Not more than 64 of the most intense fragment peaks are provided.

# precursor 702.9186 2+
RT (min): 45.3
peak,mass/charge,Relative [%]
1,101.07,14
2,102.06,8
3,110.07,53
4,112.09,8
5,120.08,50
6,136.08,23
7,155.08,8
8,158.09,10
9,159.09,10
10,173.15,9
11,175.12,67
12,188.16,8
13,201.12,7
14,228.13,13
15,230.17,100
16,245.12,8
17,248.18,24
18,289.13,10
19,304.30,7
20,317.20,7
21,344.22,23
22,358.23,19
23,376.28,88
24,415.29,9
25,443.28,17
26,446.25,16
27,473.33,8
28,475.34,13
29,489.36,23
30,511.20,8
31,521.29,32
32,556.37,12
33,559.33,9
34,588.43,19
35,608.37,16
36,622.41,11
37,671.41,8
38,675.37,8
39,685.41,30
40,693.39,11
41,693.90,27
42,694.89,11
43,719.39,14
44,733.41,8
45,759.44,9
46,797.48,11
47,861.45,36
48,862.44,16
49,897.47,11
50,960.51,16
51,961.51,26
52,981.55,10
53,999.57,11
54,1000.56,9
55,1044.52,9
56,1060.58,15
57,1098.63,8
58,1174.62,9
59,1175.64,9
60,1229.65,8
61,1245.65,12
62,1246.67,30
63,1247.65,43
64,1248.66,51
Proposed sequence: [TMT6plex]-SEIISIASLSR (confidence 0.90)
Modifications: a TMT 6/10/11-plex tag on the N-terminus | Molecular formula: C58[13C]4H110N15[15N]O20 | Mass error: +2.8 ppm | Matched intensity: 20% | Measured neutral mass: 1403.823 Da
Fragment ions:
- 102.06: imm. E
- 112.09: imm. R-NH3
- 158.09: y1-NH3
- 175.12: y1
- 230.17: cleaved tag
- 245.12: y2-NH3
- 317.20: b1
- 446.25: b2
- 559.33: b3
- 759.44: b5
Looks chimeric with: [TMT6plex]-NVLELSNVMR/2 at m/z 702.40, with b2 443.28, b3 556.37, b4 685.41, y6 719.39, y8 961.51, b7 999.57, y9 1060.58

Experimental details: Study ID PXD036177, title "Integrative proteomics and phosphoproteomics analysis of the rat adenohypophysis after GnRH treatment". Origin (species): Rattus norvegicus. Digest: trypsin. Instrument: Q Exactive HF, HCD.